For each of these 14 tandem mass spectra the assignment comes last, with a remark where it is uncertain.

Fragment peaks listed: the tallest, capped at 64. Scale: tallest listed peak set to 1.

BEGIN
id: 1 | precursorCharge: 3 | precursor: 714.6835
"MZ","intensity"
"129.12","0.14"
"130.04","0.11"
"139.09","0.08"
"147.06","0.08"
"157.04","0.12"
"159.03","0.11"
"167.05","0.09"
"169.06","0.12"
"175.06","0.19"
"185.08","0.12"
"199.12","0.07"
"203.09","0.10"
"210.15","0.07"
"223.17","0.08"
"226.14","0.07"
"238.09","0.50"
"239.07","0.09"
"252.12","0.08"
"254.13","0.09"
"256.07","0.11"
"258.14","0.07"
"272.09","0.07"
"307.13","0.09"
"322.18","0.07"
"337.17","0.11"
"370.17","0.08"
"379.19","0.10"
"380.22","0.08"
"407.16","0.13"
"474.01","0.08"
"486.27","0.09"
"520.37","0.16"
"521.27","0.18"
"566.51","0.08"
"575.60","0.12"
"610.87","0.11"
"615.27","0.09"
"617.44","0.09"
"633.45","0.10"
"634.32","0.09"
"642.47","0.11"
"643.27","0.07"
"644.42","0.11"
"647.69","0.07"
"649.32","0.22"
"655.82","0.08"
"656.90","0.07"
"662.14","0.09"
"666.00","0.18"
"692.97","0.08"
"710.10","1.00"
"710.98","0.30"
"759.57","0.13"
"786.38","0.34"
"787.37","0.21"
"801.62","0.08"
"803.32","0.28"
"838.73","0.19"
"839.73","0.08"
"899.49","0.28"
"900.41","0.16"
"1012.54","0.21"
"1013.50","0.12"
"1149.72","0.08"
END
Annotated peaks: y1 or a2 = 175.06, b2-18 = 185.08, b2 = 203.09, b3-98 = 272.09, b3 = 370.17, y5 = 521.27, y10-18(2+) = 566.51, y10(2+) = 575.60, y11(2+) = 610.87, y6 = 649.32, y13(2+) = 710.10, y14(2+) = 759.57, y7 = 786.38, y7 isotope = 787.37, b8-18 or y15(2+) = 803.32, y16(2+) = 838.73, y8 = 899.49, y8 isotope = 900.41, y9 = 1012.54, y9 isotope = 1013.50, y10 = 1149.72
Likeliest peptide: TTS(+79.97)PASVPTAHLIHQTTGSR
Match confidence: 90%
Share of listed intensity explained: 48%

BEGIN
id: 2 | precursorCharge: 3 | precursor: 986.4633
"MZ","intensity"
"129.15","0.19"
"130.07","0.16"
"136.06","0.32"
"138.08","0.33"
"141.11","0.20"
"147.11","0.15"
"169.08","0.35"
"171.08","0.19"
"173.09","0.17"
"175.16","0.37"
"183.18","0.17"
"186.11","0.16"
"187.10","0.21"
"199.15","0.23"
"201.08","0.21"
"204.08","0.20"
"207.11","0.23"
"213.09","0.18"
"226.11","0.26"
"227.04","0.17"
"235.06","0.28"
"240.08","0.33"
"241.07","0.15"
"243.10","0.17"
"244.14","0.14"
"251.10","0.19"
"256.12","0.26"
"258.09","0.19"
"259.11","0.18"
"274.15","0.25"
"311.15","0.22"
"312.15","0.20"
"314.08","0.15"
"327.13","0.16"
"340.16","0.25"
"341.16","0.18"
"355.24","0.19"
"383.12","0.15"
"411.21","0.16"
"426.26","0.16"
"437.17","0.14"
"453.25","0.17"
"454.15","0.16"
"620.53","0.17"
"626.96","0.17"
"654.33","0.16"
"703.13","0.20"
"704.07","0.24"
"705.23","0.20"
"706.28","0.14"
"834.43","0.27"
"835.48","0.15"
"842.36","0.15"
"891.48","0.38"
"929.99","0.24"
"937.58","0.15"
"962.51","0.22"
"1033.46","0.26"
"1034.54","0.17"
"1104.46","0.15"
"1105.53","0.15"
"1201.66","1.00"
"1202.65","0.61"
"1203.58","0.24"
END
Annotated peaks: nothing assigned
Likeliest peptide: no peptide assigned

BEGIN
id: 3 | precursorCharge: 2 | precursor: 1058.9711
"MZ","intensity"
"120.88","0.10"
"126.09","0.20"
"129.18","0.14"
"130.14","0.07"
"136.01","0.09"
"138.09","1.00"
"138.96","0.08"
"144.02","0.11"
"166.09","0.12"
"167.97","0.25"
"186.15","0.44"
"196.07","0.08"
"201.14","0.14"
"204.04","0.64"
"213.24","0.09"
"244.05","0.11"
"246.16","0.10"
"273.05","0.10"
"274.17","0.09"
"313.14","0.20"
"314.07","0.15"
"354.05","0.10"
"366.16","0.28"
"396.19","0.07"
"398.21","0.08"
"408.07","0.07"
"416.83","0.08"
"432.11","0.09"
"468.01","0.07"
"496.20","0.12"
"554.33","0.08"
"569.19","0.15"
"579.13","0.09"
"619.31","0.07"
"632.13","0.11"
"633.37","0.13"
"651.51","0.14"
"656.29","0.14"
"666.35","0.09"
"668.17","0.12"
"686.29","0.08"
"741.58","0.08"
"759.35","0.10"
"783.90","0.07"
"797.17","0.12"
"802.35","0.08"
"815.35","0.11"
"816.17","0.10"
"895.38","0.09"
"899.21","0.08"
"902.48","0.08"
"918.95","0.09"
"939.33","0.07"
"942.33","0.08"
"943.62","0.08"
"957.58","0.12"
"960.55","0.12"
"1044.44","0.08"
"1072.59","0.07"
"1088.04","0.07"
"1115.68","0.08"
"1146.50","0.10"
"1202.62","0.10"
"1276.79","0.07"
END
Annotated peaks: nothing assigned
Likeliest peptide: unassigned

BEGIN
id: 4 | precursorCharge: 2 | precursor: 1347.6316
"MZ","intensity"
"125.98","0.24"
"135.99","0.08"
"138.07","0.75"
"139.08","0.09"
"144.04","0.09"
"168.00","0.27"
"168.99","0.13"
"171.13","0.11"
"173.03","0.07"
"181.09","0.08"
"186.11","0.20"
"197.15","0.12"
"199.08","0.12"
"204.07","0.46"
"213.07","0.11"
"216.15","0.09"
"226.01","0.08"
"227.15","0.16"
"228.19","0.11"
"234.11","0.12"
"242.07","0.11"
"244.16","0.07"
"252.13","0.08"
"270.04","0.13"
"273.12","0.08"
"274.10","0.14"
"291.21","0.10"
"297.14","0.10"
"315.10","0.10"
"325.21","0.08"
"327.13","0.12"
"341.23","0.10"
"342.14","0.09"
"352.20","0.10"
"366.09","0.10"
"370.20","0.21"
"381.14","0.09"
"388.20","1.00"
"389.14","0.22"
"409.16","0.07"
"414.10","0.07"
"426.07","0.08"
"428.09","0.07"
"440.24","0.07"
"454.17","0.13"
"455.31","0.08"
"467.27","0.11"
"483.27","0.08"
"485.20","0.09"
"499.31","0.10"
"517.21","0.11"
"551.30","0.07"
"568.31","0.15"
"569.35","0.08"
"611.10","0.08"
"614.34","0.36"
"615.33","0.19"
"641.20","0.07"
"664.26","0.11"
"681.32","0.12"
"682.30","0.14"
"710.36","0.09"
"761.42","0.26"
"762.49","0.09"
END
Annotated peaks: nothing assigned
Likeliest peptide: no peptide assigned

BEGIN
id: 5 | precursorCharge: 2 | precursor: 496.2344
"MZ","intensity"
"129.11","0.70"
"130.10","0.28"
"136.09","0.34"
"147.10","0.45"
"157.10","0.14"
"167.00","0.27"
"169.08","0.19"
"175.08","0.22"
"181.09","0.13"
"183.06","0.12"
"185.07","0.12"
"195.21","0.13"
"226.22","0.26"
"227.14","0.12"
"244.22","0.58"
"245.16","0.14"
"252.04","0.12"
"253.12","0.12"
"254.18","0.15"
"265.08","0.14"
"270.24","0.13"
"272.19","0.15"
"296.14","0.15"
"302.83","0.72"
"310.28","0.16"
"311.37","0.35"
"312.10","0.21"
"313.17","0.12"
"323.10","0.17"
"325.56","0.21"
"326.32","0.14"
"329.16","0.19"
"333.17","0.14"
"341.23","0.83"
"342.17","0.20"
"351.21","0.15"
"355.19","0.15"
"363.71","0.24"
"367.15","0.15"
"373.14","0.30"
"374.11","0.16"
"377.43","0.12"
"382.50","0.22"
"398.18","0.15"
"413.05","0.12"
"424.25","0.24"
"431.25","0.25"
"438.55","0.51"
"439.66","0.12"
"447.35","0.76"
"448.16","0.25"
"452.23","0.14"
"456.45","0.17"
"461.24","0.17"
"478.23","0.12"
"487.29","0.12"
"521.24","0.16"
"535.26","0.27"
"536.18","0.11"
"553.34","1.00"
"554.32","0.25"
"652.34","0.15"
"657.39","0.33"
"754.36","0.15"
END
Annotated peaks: y1-18 = 129.11, y1 = 147.10, y2-18 = 226.22, y2 = 244.22, y5(2+) = 310.28, y3 = 341.23, b3-18 = 355.19, b3 = 373.14, y4-98 = 424.25, p-98(2+) = 447.35, b4-18 = 452.23, p-18(2+) = 487.29, y5-98 = 521.24, b5-98 = 553.34, b5-98 isotope = 554.32
Likeliest peptide: ESRPT(+79.97)PPK
Match confidence: 99%
Share of listed intensity explained: 39%

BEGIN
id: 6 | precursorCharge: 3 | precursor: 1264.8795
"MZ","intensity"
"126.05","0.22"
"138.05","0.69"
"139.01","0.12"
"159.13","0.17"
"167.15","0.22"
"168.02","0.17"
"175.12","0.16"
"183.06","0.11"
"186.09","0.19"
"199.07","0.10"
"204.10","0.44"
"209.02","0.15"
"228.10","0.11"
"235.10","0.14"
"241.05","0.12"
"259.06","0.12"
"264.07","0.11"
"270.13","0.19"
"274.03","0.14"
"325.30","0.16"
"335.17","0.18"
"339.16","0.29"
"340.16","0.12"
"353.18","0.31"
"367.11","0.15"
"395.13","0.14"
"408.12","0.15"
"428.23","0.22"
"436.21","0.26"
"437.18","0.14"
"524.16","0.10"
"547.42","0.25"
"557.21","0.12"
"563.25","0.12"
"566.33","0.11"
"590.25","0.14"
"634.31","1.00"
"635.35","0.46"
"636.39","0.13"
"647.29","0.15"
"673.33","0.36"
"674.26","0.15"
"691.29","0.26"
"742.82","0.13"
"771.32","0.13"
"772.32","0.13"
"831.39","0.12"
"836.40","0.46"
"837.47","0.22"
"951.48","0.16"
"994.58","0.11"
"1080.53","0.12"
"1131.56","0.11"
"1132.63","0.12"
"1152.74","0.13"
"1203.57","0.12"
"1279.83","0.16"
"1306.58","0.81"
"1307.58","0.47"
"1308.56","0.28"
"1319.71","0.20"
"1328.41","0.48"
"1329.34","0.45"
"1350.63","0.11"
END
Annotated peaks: nothing assigned
Likeliest peptide: unassigned

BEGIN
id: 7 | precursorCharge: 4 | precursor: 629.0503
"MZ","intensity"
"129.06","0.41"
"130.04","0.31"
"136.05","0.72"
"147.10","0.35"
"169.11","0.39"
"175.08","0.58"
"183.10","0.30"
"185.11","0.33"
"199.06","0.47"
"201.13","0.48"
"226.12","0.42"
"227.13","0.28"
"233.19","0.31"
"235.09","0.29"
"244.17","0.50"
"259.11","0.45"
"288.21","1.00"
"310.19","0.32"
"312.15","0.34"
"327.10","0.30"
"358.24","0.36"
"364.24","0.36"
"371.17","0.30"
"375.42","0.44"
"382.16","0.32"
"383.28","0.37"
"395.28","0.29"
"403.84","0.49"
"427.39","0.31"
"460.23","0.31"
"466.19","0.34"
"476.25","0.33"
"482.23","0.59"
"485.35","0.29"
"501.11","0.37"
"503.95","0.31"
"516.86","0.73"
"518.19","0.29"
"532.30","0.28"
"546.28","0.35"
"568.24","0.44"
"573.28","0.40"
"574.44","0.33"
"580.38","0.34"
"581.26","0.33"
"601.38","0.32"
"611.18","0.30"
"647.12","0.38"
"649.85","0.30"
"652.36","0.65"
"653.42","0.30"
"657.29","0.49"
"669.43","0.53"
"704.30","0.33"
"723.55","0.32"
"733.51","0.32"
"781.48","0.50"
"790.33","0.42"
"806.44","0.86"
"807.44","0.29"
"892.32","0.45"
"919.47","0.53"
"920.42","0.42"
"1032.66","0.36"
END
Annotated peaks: a2 = 169.11, y1 = 175.08, y2 = 288.21, b5-98 = 476.25, y4 = 532.30, b11(2+) = 611.18, y10(2+) or y16(3+) = 647.12, y5 = 669.43, y11(2+) or b18(3+) = 704.30, b7 = 790.33, y6 = 806.44, y6 isotope = 807.44, y8 = 1032.66
Likeliest peptide: VPS(+79.97)PLTDEEGDFILIHHEDLR via the M+1 peak
Match confidence: 90%
Lower-ranked matches: VPSPLT(+79.97)DEEGDFILIHHEDLR via the M+1 peak, probability 5%
Positional isomers that this scan does not fully resolve.
Share of listed intensity explained: 23%

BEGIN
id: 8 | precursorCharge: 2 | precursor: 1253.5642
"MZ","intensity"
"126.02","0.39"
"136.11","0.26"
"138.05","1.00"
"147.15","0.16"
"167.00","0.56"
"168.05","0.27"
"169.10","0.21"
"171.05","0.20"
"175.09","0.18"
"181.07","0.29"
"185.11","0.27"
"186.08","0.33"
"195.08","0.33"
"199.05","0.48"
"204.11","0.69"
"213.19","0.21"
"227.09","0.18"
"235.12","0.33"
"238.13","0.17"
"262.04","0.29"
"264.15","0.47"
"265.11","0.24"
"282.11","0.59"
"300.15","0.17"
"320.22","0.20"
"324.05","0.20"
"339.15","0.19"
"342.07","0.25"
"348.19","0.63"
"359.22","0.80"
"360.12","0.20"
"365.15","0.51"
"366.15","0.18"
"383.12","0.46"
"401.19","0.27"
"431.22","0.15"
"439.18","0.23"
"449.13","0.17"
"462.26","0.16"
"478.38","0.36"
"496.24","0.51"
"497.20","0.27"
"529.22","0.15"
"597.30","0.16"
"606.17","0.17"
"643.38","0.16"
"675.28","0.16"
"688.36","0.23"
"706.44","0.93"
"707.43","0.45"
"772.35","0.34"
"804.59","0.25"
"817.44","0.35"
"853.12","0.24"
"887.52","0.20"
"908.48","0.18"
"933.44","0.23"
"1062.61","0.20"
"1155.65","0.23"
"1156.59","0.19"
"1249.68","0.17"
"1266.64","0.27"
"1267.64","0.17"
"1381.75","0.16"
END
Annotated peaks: y1 = 147.15, b2 = 235.12, y2 = 262.04, y3 = 359.22, y3 isotope = 360.12, y4 = 496.24, y6-18 = 688.36, y6 = 706.44, y6 isotope = 707.43, y14(2+) = 804.59, y7-17 = 817.44, y16-98(2+) = 887.52, y8 = 933.44, y9 = 1062.61, y11 = 1266.64, y11 isotope = 1267.64, y12 = 1381.75
Likeliest peptide: YAPTTTPS(+79.97)PEDGFEVQPLHPDK
Match confidence: 50%
Lower-ranked matches: YAPTTT(+79.97)PSPEDGFEVQPLHPDK, probability 20%; YAPTT(+79.97)TPSPEDGFEVQPLHPDK, probability 15%; YAPT(+79.97)TTPSPEDGFEVQPLHPDK, probability 10%
Positional isomers that this scan does not fully resolve.

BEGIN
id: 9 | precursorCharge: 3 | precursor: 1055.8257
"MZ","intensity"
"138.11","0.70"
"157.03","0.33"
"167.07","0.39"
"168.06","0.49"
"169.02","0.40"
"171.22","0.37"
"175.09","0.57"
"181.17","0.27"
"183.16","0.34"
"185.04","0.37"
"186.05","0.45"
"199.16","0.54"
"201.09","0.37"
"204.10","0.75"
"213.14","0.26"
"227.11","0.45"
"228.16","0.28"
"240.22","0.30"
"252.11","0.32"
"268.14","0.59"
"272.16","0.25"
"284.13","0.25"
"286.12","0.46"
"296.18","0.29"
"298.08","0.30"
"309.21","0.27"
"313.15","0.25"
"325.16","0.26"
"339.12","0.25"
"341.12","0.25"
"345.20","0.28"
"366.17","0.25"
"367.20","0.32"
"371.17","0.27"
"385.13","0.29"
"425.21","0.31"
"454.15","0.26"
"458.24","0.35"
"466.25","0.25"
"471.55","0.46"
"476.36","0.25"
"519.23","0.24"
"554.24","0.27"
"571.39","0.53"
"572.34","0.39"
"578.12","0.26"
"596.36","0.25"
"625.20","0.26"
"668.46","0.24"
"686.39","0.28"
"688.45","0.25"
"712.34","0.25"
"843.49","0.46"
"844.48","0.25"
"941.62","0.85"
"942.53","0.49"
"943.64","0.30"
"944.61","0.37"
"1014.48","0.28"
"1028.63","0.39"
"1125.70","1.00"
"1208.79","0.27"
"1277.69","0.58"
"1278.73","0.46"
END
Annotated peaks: nothing assigned
Likeliest peptide: unassigned

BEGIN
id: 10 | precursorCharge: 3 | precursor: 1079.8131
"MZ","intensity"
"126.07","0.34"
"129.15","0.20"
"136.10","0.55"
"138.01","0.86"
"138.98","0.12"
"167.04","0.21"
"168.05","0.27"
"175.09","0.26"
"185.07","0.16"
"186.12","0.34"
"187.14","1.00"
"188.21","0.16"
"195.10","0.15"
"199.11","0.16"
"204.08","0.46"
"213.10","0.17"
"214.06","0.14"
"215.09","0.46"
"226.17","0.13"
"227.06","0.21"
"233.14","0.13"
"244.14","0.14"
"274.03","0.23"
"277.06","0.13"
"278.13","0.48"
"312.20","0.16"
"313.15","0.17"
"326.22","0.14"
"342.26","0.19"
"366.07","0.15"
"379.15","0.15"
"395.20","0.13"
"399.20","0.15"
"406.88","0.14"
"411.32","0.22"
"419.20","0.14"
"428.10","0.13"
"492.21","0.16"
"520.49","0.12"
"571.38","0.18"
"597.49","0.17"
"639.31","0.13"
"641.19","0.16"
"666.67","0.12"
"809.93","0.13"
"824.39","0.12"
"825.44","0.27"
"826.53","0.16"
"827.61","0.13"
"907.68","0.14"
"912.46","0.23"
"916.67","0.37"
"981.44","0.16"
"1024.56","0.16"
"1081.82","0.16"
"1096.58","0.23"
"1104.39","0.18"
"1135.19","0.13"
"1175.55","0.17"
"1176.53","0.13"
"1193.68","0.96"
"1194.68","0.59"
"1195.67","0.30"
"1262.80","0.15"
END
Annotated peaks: Y immonium = 136.10, y1 = 175.09, a2 = 187.14, b2 = 215.09, y2 = 312.20, y3 = 411.32, b4 = 492.21, y11(2+) = 597.49, y15-98(2+) = 824.39, y7 = 825.44, y7 isotope = 826.53, y8 = 912.46, y10 = 1096.58, y11-18 = 1175.55, y11 = 1193.68, y11 isotope = 1194.68
Likeliest peptide: TLYNVEEEDNTPSTHFS(+79.97)PPSSPSMVVHR
Match confidence: 85%
Lower-ranked matches: TLYNVEEEDNTPST(+79.97)HFSPPSSPSMVVHR, probability 5%
Positional isomers that this scan does not fully resolve.
Share of listed intensity explained: 38%

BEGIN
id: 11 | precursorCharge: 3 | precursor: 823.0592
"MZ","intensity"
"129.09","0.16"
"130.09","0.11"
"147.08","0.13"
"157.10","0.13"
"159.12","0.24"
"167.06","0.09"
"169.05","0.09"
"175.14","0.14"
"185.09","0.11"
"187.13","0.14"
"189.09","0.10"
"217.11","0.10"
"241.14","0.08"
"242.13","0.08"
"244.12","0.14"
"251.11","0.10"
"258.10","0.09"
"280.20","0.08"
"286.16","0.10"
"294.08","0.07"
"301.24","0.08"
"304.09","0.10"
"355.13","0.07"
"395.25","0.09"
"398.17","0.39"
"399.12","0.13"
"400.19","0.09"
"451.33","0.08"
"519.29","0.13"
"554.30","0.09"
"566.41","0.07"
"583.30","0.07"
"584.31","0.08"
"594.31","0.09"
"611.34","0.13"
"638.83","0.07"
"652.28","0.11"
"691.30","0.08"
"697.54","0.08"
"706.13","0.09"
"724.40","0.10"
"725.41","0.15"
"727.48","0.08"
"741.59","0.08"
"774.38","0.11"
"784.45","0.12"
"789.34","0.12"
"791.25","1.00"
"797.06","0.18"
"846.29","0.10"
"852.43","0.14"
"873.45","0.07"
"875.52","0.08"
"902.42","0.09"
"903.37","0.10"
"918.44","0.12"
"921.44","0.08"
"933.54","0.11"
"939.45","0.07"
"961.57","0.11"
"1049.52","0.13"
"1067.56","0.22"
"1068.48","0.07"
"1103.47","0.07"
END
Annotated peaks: y1-18 = 129.09, y1 = 147.08, a2 = 189.09, b2 = 217.11, y2 = 244.12, b3-18 = 286.16, y3 = 301.24, b3 = 304.09, y7(2+) = 395.25, y4 = 398.17, y4 isotope = 399.12, y6-98 = 554.30, b6 = 611.34, y6 = 652.28, y7-98 = 691.30, b7 = 724.40, b15-18(2+) or b22(3+) = 774.38, y7 = 789.34, b8 = 852.43, y8 = 902.42, b9-18 = 921.44, b9 = 939.45, b10-18 = 1049.52, b10 = 1067.56, b10 isotope = 1068.48, y10 = 1103.47
Likeliest peptide: SESVAHLQSQPSLNSIHSS(+79.97)PGPK
Match confidence: 80%
Lower-ranked matches: SESVAHLQSQPSLNSIHS(+79.97)SPGPK, probability 20%
Positional isomers that this scan does not fully resolve.

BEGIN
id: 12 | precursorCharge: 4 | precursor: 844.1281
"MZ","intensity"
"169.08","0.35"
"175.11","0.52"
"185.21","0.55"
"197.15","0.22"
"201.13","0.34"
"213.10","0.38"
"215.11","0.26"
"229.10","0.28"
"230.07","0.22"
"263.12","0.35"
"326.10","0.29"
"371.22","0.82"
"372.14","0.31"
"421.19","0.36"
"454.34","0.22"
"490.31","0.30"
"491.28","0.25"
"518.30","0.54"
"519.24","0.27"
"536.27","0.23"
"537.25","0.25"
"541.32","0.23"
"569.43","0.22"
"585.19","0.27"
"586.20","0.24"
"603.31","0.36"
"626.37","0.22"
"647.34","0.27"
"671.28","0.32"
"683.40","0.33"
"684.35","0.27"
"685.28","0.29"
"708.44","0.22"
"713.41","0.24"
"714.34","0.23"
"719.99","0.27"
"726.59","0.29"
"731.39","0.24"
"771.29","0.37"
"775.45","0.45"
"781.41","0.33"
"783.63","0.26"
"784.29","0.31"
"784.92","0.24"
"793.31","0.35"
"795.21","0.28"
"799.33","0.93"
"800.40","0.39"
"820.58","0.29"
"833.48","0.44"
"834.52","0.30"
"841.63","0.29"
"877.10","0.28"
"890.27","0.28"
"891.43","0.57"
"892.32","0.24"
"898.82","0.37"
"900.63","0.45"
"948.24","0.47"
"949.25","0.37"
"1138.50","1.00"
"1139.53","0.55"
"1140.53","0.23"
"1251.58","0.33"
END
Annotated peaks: y1 = 175.11, y3 = 371.22, b5-18 = 518.30, b5 = 536.27, y5-98 = 541.32, b6-18 = 647.34, y18(3+) = 708.44, y12(2+) = 719.99, y13(2+) or y20(3+) = 784.29, b7 = 793.31, y7-98 = 799.33, y7-98 isotope = 800.40, y15(2+) = 891.43, y16(2+) = 948.24, b10 = 1138.50, b10 isotope = 1139.53, b11 = 1251.58
Likeliest peptide: EPLPVEQDDDIEVIVDETSDHTEETS(+79.97)PVR
Match confidence: 80%
Lower-ranked matches: EPLPVEQDDDIEVIVDETSDHTEET(+79.97)SPVR, probability 20%
Positional isomers that this scan does not fully resolve.

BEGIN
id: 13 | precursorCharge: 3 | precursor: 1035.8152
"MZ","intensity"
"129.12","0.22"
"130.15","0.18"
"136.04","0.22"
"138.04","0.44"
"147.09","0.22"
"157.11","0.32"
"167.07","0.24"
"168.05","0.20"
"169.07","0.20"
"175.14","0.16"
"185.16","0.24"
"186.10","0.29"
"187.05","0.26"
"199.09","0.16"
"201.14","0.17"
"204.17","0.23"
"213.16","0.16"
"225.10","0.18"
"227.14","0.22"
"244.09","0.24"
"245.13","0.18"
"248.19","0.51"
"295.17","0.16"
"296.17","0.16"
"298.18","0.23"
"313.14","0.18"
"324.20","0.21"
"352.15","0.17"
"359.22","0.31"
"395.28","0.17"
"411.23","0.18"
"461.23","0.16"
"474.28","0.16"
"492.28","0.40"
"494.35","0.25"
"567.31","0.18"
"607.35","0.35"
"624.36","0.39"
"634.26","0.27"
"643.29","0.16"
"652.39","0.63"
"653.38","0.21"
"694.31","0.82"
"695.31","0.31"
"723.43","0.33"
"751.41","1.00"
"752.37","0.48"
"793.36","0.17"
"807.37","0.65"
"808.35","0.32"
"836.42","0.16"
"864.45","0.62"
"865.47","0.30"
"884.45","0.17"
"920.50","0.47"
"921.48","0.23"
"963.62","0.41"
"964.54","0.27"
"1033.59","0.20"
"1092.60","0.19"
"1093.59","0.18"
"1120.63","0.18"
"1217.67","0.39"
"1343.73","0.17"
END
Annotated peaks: nothing assigned
Likeliest peptide: not identified

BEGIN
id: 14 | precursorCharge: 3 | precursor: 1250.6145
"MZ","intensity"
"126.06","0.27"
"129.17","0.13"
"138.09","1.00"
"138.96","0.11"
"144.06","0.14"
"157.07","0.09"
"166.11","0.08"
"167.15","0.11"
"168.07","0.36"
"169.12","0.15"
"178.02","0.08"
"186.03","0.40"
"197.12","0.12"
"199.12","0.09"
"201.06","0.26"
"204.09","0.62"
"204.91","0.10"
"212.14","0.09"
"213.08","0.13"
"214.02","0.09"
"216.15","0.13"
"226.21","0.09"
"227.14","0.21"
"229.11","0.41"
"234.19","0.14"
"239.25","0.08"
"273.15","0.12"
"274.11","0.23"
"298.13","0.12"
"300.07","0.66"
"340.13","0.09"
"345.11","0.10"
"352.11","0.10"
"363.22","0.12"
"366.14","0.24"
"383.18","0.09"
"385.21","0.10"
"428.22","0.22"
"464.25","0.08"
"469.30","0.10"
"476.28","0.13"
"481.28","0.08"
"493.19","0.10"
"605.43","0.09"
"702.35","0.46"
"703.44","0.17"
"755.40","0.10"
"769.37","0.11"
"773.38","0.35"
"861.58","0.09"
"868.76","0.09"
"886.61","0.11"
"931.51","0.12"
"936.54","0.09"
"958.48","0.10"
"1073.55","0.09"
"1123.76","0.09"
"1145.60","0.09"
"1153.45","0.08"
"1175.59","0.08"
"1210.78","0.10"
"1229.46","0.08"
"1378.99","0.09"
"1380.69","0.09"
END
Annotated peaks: nothing assigned
Likeliest peptide: no confident match

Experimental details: Taxonomy: Mus musculus. Spectra were acquired on Orbitrap Fusion Lumos. Fragment m/z values are accurate only to about 0.5.